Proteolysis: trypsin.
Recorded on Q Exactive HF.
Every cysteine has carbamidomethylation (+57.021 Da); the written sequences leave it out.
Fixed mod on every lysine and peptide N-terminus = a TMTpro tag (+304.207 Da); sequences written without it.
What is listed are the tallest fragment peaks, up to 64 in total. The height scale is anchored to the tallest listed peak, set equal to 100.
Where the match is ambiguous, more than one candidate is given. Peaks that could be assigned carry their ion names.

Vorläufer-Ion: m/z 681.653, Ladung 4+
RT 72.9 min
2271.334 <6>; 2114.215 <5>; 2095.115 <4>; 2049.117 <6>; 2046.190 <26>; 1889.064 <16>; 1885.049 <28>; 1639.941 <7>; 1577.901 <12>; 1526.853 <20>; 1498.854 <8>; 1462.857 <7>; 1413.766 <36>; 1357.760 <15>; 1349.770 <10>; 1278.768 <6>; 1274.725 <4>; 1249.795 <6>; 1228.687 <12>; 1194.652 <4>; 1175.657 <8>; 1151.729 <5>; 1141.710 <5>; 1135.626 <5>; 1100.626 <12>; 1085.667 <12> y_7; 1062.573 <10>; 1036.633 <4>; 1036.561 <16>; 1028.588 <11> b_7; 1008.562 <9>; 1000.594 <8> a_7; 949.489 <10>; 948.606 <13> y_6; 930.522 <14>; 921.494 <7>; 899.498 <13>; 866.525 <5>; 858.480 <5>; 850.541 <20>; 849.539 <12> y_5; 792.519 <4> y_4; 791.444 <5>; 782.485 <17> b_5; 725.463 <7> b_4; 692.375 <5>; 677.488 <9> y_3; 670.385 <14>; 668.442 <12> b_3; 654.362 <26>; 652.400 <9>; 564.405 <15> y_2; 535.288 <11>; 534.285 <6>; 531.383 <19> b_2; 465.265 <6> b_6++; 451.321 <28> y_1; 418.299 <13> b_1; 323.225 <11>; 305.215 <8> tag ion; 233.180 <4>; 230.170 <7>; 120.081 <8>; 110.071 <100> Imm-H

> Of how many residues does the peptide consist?
20 residues long.

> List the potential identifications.
ILHGGM[Oxidation]VAQQGLLHVGDIIK (0.99)

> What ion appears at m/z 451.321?
The peak at m/z 451.321 belongs to y_1, i.e. the last residue (K), charge 1+.

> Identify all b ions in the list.
b1, b2, b3, b4, b5, b6 and b7.